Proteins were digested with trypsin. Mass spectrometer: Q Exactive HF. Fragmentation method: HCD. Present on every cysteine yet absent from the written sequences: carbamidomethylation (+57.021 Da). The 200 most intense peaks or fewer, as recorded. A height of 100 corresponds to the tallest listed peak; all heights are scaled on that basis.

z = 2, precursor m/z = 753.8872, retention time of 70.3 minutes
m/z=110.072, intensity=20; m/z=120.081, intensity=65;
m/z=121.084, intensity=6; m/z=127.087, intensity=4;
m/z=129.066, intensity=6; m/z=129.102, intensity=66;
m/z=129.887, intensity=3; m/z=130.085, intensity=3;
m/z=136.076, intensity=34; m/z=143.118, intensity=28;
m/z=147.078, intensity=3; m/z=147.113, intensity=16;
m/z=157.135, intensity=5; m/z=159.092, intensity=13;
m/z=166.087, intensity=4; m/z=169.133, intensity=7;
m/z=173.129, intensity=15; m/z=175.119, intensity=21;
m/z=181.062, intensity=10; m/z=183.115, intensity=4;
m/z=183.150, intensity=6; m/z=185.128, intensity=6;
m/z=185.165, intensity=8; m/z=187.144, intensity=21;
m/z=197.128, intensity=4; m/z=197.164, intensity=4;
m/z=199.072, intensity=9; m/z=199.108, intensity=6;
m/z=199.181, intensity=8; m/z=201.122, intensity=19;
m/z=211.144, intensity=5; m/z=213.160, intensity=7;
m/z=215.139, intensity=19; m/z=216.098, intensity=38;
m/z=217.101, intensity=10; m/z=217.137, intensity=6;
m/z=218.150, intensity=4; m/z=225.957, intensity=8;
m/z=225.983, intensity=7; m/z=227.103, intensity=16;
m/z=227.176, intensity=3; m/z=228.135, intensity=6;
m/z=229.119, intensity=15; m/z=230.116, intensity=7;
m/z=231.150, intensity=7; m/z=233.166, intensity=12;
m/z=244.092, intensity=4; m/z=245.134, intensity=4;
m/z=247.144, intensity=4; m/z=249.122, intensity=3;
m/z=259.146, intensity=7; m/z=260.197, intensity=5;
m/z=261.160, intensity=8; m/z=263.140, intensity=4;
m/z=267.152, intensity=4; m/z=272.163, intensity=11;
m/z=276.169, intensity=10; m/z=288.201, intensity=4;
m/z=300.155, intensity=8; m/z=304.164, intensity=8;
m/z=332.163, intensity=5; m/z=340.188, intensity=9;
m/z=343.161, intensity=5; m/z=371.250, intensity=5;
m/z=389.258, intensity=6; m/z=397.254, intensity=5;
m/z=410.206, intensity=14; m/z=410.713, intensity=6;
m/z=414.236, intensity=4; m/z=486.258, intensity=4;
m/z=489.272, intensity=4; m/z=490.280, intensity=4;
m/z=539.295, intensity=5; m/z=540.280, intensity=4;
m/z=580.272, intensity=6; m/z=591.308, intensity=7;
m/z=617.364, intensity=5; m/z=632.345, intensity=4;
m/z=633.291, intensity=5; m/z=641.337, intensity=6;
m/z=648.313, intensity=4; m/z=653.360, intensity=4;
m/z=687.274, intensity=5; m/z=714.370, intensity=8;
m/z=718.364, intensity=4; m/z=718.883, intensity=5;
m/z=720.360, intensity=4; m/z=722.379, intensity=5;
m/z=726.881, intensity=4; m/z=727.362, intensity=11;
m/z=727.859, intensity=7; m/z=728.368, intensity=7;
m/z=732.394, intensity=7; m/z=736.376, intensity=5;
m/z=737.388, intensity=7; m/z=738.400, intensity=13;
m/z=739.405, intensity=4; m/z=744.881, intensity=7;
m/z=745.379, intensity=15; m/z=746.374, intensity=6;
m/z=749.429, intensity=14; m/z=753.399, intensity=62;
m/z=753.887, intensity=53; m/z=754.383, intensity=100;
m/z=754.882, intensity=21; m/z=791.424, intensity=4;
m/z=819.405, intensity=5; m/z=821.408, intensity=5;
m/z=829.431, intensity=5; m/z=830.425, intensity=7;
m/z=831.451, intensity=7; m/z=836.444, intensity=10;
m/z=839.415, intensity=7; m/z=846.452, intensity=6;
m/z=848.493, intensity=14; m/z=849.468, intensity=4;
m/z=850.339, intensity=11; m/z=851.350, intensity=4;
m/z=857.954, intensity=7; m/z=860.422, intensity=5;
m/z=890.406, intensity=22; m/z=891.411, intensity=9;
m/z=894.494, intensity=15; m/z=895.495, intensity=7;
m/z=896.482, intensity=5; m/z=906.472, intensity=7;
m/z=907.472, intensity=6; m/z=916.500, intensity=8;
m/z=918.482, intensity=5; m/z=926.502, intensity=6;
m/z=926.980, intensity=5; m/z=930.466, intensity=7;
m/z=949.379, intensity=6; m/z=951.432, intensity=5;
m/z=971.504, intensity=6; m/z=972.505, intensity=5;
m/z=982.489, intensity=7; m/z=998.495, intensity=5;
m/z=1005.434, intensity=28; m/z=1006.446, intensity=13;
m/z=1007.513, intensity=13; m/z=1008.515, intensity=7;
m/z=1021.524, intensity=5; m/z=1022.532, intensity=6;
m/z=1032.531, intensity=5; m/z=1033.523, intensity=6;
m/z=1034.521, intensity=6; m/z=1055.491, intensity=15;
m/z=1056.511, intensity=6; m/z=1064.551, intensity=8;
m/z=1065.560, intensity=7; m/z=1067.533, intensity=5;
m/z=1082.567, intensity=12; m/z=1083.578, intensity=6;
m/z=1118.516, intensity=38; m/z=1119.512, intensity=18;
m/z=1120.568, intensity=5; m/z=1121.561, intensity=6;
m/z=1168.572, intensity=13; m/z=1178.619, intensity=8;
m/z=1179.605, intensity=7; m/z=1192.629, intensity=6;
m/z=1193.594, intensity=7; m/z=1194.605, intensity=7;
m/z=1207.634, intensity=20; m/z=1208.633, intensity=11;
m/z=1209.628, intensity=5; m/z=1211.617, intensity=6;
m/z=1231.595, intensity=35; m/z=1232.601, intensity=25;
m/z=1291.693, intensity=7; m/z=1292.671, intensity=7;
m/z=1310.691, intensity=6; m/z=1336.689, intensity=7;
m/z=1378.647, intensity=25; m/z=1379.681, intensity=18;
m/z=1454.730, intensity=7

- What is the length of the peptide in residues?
  11 amino acid residues.

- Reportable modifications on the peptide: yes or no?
  No, none to report.

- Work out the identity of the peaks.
  175.119 -> y1, 304.164 -> y2, 580.272 -> y4, 890.406 -> y6, 1005.434 -> y7, 1118.516 -> y8, 1231.595 -> y9, 1378.647 -> y10, 276.169 -> b2, 389.258 -> b3, 617.364 -> b5, 259.146 -> b2-NH3, 371.250 -> b3-H2O, 744.881 -> p-H2O++, 745.379 -> p-NH3++, 753.887 -> p++, 489.272 -> int FILD, 120.081 -> imm. F, 136.076 -> imm. Y, 121.084 -> imm. F isotope, 891.411 -> y6 isotope, 1119.512 -> y8 isotope, 1232.601 -> y9 isotope

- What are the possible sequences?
  KFILDYFFEER
Probability correct: 0.99

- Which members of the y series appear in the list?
  y1, y2, y4, y6, y7, y8, y9 and y10.

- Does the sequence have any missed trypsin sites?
  Missed sites: 1, after K1.

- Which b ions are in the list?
  b2, b3 and b5.